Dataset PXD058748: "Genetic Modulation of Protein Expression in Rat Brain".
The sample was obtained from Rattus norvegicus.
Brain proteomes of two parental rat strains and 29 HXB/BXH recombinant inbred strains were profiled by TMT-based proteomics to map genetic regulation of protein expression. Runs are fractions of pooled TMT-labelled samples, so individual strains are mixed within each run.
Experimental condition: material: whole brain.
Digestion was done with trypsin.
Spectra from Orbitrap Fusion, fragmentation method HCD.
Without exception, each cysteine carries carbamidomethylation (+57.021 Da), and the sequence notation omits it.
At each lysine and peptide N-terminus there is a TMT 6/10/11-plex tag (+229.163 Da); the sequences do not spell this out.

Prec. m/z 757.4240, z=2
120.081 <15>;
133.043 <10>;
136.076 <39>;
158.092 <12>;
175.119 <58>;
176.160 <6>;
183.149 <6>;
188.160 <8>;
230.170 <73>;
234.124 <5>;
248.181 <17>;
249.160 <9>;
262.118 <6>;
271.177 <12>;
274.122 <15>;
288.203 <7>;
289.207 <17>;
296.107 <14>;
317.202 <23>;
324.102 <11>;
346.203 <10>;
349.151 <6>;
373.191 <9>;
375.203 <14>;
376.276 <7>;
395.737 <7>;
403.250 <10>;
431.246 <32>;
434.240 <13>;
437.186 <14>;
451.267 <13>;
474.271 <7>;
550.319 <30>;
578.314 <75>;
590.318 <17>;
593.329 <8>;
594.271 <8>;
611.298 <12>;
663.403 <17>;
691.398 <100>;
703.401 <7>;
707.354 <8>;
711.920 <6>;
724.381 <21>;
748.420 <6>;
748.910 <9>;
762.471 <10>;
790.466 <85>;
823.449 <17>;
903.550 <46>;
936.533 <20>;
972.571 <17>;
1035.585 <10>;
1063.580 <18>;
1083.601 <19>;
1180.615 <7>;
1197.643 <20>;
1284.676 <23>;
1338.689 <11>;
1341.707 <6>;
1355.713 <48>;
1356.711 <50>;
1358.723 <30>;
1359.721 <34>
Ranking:
  SNFLVLCYLR, probability 99%
PTMs: only the fixed ones | Monoisotopic mass: 1512.8326 Da | Matched intensity: 74% | Bond coverage: 9 of 9 | Source protein: Prolyl endopeptidase (Prep, O70196) | Protein positions: 346-355 | Organism: Rattus norvegicus | Precursor neutral mass: 1512.833 Da | Residues the ladder does not order: none
Annotation:
m/z 120.081: imm(F)
m/z 133.043: imm(C(cam))
m/z 136.076: imm(Y)
m/z 158.092: y1-NH3
m/z 175.119: y1
m/z 230.170: tag ion
m/z 234.124: int(NF-CO)
m/z 262.118: int(NF)
m/z 271.177: y2-NH3
m/z 274.122: int(LC)
m/z 288.203: y2
m/z 289.207: a1
m/z 296.107: int(CY-CO)
m/z 317.202: b1
m/z 324.102: int(CY)
m/z 373.191: int(VLC)
m/z 375.203: int(NFL)
m/z 403.250: a2
m/z 431.246: b2
m/z 434.240: y3-NH3
m/z 437.186: int(LCY)
m/z 451.267: y3
m/z 474.271: int(NFLV)
m/z 550.319: a3
m/z 578.314: b3
m/z 594.271: y4-NH3
m/z 611.298: y4
m/z 663.403: a4
m/z 691.398: b4
m/z 707.354: y5-NH3
m/z 724.381: y5
m/z 748.420: prec-H2O++
m/z 748.910: prec-NH3++
m/z 762.471: a5
m/z 790.466: b5
m/z 823.449: y6
m/z 903.550: b6
m/z 936.533: y7
m/z 1035.585: a7
m/z 1063.580: b7
m/z 1083.601: y8
m/z 1180.615: y9-NH3
m/z 1197.643: y9